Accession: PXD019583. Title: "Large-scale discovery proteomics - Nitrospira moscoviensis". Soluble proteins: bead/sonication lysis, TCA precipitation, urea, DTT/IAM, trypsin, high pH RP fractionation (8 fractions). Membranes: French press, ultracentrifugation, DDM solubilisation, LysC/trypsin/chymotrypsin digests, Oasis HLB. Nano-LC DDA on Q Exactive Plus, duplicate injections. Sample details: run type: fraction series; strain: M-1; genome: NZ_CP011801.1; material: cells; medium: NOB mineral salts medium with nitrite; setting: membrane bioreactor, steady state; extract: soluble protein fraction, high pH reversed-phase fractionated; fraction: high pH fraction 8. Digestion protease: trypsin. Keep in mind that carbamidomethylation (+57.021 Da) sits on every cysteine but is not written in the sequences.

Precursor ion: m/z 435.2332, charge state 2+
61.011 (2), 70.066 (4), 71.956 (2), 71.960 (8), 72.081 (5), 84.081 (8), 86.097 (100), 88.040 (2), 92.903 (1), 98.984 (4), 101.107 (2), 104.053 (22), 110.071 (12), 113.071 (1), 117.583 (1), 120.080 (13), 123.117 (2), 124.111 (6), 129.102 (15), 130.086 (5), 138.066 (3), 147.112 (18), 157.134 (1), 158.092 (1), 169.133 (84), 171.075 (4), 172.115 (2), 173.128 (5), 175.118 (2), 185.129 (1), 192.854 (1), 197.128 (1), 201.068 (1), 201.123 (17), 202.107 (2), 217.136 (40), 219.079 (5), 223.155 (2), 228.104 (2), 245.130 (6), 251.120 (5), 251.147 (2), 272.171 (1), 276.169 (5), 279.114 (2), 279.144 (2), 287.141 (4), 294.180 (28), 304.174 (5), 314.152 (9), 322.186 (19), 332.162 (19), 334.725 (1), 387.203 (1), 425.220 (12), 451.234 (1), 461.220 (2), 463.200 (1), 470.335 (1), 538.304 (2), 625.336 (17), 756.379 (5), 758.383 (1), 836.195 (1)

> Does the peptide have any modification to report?
No.

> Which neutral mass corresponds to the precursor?
868.452 Da, where the mass equals 2 times (m/z − 1.00728).

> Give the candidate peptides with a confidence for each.
LMSLMFK, confident

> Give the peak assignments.
K-NH3 immonium 84.081, L/I immonium 86.097, K immonium 101.107, M immonium 104.053, F immonium 120.080, y1-H2O 129.102, y1-NH3 130.086, y1 147.112, internal SL-CO 173.128, internal MS-H2O 201.068, internal SL 201.123, a2 217.136, internal MS 219.079, b2 245.130, internal MF-CO 251.120, y2-H2O 276.169, internal MF 279.114, y2 294.180, b3-H2O 314.152, b3 332.162, y3 425.220, internal MSLM 463.200, y4 538.304, y5 625.336, y6 756.379

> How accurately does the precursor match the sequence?
Taking 435.2348 as the calculated m/z, the error equals -3.7 ppm.

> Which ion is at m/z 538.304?
m/z 538.304 = y4; the last 4 residues (LMFK), charge 1+.